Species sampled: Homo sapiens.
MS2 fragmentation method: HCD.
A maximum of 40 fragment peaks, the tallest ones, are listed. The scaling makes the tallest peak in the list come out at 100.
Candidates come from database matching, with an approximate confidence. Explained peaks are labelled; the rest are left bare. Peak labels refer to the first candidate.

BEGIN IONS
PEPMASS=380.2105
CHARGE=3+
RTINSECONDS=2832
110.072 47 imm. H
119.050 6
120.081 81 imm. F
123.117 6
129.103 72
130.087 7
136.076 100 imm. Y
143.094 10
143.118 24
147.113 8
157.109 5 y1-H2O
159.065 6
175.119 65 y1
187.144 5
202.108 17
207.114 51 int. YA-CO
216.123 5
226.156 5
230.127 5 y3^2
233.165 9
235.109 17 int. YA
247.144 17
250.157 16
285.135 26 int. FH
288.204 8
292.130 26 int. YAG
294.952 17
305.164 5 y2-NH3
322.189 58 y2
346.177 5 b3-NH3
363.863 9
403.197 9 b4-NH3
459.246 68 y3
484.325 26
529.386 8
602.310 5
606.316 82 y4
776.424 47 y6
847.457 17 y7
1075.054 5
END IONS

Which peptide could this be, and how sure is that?
KYAGIFHFR
Reliability: very high, 99%
Alternatives: none found

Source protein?
Calpain-6 (CAPN6, Q9Y6Q1), residues 116 to 124.

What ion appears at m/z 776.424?
That peak, m/z 776.424, is y6: the last 6 residues (GIFHFR), charge 1+.